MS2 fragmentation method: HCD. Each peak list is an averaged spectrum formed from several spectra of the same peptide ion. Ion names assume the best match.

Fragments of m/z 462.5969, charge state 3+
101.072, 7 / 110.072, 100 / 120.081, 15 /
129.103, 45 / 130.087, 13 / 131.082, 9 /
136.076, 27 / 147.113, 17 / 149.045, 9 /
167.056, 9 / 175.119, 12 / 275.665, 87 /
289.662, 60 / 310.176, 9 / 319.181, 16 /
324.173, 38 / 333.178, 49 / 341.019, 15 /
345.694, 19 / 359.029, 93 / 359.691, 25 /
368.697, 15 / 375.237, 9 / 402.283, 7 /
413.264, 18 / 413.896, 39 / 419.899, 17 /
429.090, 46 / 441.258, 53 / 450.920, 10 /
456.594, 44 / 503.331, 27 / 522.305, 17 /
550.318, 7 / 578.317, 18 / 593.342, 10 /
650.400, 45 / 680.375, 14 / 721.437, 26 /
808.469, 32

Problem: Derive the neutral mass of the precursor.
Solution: The m/z less the proton mass (1.00728), all multiplied by 3, is 1384.769 Da.

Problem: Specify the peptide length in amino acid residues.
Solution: It has 12 residues.

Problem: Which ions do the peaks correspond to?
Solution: H immonium at 110.072, b5++ at 289.662, b4 at 441.258, b6++ at 333.178, y5 at 650.400, y1-H2O at 129.103, precursor-H2O+++ at 456.594, b6-H2O++ at 324.173, y7 at 808.469, y4 at 503.331, y6 at 721.437, b7-H2O++ at 359.691, a4 at 413.264, b5 at 578.317, y1 at 147.113, F immonium at 120.081, b7++ at 368.697, y1-NH3 at 130.087, y3 at 402.283, a5 at 550.318

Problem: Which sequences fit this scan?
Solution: NRGLHSAFTVRK [very strong, 99%]